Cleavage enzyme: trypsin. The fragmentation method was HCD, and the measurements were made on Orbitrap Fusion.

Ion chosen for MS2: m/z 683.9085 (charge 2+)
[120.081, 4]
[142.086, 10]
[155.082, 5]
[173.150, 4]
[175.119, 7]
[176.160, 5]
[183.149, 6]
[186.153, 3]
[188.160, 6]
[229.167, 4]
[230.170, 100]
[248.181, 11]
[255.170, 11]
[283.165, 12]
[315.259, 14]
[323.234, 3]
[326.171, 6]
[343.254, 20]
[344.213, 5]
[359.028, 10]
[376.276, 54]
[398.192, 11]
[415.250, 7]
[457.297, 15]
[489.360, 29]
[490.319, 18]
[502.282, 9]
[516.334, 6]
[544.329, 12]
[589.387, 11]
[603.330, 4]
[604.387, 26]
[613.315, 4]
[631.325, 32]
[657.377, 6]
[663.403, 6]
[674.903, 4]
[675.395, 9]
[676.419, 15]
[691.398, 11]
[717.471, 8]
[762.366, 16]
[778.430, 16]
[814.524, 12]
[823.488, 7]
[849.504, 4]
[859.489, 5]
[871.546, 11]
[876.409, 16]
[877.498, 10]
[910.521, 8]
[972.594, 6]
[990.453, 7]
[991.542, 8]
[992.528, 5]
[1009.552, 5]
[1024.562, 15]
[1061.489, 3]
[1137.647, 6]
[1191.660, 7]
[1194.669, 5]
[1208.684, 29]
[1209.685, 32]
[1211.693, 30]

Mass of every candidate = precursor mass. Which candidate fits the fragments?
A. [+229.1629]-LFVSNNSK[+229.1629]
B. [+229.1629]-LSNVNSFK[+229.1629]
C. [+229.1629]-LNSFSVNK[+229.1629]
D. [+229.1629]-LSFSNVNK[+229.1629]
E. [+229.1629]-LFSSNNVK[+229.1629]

Choose C, [+229.1629]-LNSFSVNK[+229.1629]. The matched b and y ions number 10 for A, 6 for B, 14 for C, 8 for D and 8 for E.

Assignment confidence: 0.99
Peak identities: immonium F (120.08); intact tag (230.17); a1 (315.26); b1 (343.25); y1 (376.28); b2 (457.30); y2 (490.32); a3 (516.33); b3 (544.33); y3 (589.39); a4 (663.40); precursor-H2O 2+ (674.90); precursor-NH3 2+ (675.40); y4 (676.42); b4 (691.40); b5 (778.43); y5 (823.49); a6 (849.50); b6-H2O (859.49); b6 (877.50); y6 (910.52); b7 (991.54); y7 (1024.56)